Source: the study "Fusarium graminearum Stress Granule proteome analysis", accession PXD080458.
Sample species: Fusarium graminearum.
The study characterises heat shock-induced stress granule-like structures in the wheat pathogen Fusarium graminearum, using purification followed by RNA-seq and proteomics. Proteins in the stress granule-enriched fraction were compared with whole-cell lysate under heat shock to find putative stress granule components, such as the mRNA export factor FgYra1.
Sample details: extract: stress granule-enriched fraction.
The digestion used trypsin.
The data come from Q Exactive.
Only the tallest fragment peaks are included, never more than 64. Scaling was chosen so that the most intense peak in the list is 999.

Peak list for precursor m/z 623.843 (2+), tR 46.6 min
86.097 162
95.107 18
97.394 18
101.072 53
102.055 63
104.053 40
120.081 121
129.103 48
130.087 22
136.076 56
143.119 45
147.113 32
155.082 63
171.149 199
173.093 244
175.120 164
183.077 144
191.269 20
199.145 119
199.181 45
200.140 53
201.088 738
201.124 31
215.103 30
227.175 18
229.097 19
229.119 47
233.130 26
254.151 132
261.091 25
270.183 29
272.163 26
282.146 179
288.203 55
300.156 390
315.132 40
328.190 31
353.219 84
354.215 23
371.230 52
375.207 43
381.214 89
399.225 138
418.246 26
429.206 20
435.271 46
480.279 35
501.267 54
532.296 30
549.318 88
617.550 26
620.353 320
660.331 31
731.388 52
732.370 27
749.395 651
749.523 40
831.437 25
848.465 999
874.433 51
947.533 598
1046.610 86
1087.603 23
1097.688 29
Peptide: EAVVVEANFLR (confidence 99%)
Modified residues: none; Formula: C56H91N15O17; Monoisotopic mass: 1245.6717 Da; Intensity explained: 84%; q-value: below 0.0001; Measured neutral mass: 1245.671 Da; Order not shown by the fragments: E1-A2
Fragment assignments: immonium L/I (86.097), a1 (102.055), immonium F (120.081), int. VV-CO (171.149), a2 (173.093), y1 (175.120), b2-H2O (183.077), int. VV (199.145), b2 (201.088), int. VE-CO (201.124), int. VE (229.119), int. AVV (270.183), a3 (272.163), b3-H2O (282.146), y2 (288.203), b3 (300.156), int. EAN (315.132), int. VVE (328.190), a4 (371.230), int. NFL (375.207), b4-H2O (381.214), b4 (399.225), y3-NH3 (418.246), y3 (435.271), b5-H2O (480.279), y4 (549.318), y5 (620.353), y6-H2O (731.388), y6-NH3 (732.370), y6 (749.395), y7-NH3 (831.437), y7 (848.465), y8 (947.533), y9 (1046.610)